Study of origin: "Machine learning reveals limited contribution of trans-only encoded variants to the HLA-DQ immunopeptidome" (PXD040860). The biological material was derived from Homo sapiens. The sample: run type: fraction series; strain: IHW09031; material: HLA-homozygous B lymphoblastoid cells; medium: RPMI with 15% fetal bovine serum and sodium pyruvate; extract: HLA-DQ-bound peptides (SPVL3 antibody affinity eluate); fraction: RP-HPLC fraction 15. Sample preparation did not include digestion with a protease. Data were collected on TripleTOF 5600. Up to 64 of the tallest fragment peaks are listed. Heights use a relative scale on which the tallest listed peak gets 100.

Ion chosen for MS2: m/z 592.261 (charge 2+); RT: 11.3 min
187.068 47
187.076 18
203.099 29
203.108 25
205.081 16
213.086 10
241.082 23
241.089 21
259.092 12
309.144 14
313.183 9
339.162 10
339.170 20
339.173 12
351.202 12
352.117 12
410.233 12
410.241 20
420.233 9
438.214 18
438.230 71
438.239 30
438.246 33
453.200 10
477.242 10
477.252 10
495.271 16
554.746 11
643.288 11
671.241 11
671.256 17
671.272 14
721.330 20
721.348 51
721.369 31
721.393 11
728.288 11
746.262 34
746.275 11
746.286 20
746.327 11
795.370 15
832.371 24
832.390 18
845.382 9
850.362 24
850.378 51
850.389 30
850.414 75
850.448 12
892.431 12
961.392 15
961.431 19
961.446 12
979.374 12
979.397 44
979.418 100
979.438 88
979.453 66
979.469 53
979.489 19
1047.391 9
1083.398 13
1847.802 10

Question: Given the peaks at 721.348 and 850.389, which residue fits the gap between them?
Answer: The match is glutamate (E): gap 129.041, residue mass 129.043.

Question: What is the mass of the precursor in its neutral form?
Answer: M = (m/z − 1.00728) × 2 = 1182.507 Da.

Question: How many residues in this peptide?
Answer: Residue count: 12.

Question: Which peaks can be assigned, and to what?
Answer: 205.08: y2 | 746.29: y7 | 845.38: y8 | 339.17: b4 | 438.24: b5 | 495.27: b6 | 721.35: b8 | 850.39: b9 | 979.44: b10 | 187.07: y2-H2O | 671.26: y6-H2O | 728.29: y7-H2O | 420.23: b5-H2O | 477.24: b6-H2O | 832.39: b9-H2O | 961.43: b10-H2O | 410.24: a5 | 351.20: int(PPGV)

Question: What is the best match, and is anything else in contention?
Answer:
- SPPGVGPEEEEG (confidence 99%)

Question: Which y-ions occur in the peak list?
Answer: y2, y7 and y8.